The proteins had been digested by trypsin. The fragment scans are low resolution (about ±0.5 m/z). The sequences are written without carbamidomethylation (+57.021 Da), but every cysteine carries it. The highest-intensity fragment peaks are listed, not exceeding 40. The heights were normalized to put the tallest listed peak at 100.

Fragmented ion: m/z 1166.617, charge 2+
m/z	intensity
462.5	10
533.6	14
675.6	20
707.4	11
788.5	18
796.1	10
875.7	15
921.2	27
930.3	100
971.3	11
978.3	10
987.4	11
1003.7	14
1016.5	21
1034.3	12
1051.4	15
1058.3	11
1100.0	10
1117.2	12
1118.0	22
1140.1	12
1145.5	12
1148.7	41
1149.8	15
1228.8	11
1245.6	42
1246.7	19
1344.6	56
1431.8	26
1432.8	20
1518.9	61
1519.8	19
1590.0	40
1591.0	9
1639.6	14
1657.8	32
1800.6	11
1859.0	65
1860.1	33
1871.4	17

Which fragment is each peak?
y4: 462.5
y5 +A: 533.6
y7 +AA: 675.6
y8 +I: 788.5
y9 +S: 875.7
y10 +Q: 1003.7
y12 +QN: 1245.6
y13 +V: 1344.6
y14 +S: 1431.8
y15 +S: 1518.9
y16 +A: 1590.0
y19 +PTA: 1859.0
y19++: 930.3
y21++ +TA: 1016.5
y23++ +TT: 1117.2
b17: 1657.8
y12-NH3: 1228.8
y14-H2O++: 707.4
y19-H2O++: 921.2
y12 13C: 1246.7
y14 13C: 1432.8
y15 13C: 1519.8
y16 13C: 1591.0
y19 13C: 1860.1

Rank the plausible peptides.
VTTTAPTAASSVQNQSIAAATLTK (prob. 99%)